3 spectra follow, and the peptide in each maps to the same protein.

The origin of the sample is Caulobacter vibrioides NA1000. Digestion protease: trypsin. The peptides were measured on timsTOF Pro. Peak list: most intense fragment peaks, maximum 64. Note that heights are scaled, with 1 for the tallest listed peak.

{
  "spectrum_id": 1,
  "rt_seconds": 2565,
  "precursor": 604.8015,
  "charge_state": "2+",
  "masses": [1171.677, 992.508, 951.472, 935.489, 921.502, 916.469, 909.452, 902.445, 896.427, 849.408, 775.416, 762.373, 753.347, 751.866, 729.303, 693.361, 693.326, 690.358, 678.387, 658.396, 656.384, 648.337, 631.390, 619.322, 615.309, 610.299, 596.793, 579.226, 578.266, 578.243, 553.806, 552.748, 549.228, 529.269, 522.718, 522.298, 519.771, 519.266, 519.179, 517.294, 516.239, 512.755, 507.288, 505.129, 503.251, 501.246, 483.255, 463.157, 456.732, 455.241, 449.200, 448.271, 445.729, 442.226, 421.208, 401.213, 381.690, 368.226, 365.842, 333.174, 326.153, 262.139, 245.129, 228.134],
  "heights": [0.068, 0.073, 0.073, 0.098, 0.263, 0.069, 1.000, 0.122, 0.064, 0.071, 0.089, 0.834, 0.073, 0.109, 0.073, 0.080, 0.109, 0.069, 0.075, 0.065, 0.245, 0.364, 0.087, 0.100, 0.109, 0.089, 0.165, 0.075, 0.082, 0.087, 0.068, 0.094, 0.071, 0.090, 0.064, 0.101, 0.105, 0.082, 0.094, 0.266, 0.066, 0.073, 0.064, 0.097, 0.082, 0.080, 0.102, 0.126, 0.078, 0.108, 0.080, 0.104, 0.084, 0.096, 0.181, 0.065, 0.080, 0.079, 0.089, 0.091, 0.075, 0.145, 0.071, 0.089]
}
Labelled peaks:
262.139 → y2
333.174 → y3
517.294 → y5
648.337 → y6
762.373 → y7
381.690 → y7^2
909.452 → y8
503.251 → y9-NH3^2
Putative peptide: ADIFNMALADK 0.99

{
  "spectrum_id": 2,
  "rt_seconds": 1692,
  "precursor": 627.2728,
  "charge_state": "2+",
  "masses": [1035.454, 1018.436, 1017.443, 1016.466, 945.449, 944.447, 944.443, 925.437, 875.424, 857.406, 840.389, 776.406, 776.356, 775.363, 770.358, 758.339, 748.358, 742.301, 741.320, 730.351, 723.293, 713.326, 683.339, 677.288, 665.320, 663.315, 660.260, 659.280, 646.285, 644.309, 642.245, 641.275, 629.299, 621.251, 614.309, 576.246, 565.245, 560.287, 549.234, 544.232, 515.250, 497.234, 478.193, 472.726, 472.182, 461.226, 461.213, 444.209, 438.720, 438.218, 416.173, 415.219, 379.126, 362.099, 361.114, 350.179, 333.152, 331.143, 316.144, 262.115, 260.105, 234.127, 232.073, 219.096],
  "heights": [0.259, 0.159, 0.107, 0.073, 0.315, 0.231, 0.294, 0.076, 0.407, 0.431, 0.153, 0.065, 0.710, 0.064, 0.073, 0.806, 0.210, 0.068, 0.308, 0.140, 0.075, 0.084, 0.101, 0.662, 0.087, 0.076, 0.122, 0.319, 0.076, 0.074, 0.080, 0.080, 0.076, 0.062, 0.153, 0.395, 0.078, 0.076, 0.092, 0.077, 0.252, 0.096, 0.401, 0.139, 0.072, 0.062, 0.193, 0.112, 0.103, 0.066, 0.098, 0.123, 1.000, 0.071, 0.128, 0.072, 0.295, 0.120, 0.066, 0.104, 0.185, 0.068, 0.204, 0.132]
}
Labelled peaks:
219.096 → y2
379.126 → y3
478.193 → y4
262.115 → b2
333.152 → b3
461.213 → b4
576.246 → b5
677.288 → b6
776.356 → b7
875.424 → b8
1035.454 → b9
361.114 → y3-H2O
659.280 → b6-H2O
660.260 → b6-NH3
758.339 → b7-H2O
857.406 → b8-H2O
1017.443 → b9-H2O
1018.436 → b9-NH3
234.127 → a2
748.358 → a7
232.073 → C(+57.02)A internal
260.105 → VC(+57.02) internal
331.143 → VC(+57.02)A internal
415.219 → DTVV internal
444.209 → QDTV internal
Putative peptide: NFAQDTVVC(+57.02)AE 0.99

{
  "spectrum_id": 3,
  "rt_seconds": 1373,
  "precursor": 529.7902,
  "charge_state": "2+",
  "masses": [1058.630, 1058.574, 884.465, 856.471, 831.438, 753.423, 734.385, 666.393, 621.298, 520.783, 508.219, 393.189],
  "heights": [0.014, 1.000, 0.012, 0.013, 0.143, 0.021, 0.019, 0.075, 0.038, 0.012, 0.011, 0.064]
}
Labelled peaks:
393.189 → y3
508.219 → y4
621.298 → y5
734.385 → y6
831.438 → y7
666.393 → b6
753.423 → b7
884.465 → b8
856.471 → a8
520.783 → precursor-H2O^2
1058.574 → precursor
Putative peptide: ARPIIDSMR 0.99

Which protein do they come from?
Deoxyhypusine synthase-like protein (CC_0359, Q9AB72).

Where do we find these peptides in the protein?
ARPIIDSMR (45-53), ADIFNMALADK (66-76), NFAQDTVVCAE (275-285).

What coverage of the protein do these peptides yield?
The covered part amounts to 31 of 367 residues (8%).